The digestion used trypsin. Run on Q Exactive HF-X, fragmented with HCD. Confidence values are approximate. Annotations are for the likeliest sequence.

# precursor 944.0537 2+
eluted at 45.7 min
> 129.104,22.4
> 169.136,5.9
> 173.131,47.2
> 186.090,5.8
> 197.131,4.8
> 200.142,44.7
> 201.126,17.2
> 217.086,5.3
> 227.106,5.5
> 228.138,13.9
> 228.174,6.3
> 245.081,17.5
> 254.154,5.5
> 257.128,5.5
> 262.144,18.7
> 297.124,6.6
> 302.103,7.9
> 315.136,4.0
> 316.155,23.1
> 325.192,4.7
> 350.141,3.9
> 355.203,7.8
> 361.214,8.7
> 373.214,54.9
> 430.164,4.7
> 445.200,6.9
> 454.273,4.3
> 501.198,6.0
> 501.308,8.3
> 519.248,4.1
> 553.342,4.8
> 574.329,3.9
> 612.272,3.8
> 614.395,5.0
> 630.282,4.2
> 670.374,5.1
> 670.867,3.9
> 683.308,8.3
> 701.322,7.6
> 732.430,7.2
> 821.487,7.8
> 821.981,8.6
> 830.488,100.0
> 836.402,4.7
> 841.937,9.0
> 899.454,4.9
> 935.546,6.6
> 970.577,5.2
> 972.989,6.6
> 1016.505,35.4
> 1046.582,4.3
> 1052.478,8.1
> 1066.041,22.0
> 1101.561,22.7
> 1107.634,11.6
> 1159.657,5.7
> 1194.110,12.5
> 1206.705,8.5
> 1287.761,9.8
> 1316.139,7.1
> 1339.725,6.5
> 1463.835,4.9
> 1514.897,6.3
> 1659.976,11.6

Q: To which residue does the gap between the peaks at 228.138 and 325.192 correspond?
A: For a gap of 97.054, the match is proline (P), with residue mass 97.053.

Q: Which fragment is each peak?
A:
- y3, 373.214
- y4, 501.308
- y5, 614.395
- y8, 970.577
- y9, 1107.634
- y10, 1206.705
- y13, 1463.835
- y13++, 732.430
- y15, 1659.976
- y15++, 830.488
- b2, 228.138
- b3, 325.192
- b14, 1514.897
- y1-H2O, 129.104
- y3-H2O, 355.203
- y11-H2O, 1287.761
- y15-H2O++, 821.487
- y15-NH3++, 821.981
- a2, 200.142
- p-NH3++, 935.546
- internal PVG, 254.154
- internal PVGTV, 454.273
- internal PVGTVV, 553.342

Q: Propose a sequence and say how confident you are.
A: {"NIPVGTVVHNIELKPEK": "near certain"}

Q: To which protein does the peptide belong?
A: Large ribosomal subunit protein uL2 (rplB, A0A1D2JV97, Brochothrix thermosphacta), residues 134 to 150.